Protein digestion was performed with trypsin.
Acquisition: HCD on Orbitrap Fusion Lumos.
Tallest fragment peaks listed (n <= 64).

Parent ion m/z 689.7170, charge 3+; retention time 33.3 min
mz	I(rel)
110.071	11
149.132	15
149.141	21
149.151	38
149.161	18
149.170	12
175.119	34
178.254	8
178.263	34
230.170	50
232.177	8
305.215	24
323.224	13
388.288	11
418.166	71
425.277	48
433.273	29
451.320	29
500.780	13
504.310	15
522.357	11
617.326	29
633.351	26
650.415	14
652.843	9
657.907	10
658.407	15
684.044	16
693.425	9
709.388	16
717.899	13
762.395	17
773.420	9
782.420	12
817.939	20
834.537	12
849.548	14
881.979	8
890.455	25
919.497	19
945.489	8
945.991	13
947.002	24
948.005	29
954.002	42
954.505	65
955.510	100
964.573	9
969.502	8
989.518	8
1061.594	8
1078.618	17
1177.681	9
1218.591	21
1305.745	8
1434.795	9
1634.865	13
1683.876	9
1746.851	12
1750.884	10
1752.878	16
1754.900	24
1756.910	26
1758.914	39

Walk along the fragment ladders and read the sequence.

A precursor at m/z 689.7170 with charge 3+ means a neutral mass of 2066.129 Da.

Take water plus a proton (19.018) as the start and read the y series from the C-terminus:
y1 175.119: +156.101 = R
y 849.548: +674.429 = an unassigned stretch
y 964.573: +115.025 = D
y 1078.618: +114.045 = N
y 1177.681: +99.063 = V
y 1305.745: +128.064 = Q
y 1434.795: +129.050 = E
y 1634.865: +200.070 = possibly A + E
Step from the final y ion to the whole peptide (MH+): 432.27 = Q with the terminal +304.21

Stepping through the b ions from the N-terminus, beginning from a proton (1.007):
b1 433.273: +432.266 = Q with the terminal +304.21
b2 504.310: +71.037 = A
b3 633.351: +129.041 = E
b4 762.395: +129.044 = E
b5 890.455: +128.060 = Q
b6 989.518: +99.063 = V
b8 1218.591: +229.073 = possibly D + N

The steps fix (tmtpro)-QAEEQVND<674.429>R, where a mass stands for residues that they leave open.

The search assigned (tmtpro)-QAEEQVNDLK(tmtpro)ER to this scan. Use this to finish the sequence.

LK(tmtpro)E accounts for the 674.429 gap (calc. 674.429).
Calculated mass 2066.125 Da; observed 2066.129 Da.

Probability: 99%
Peak labels: y1 175.119, cleaved tag 305.215, y4 2+ 425.277, b1 433.273, b2 504.310, b3 633.351, precursor-NH3 3+ 684.044, y9-NH3 2+ 709.388, y9 2+ 717.899, b4 762.395, y10-H2O 2+ 773.420, y10 2+ 782.420, y11 2+ 817.939, y4 849.548, b5 890.455, y5 964.573, b6 989.518, y6-NH3 1061.594, y6 1078.618, y7 1177.681, b8 1218.591, y8 1305.745, y9 1434.795, y11 1634.865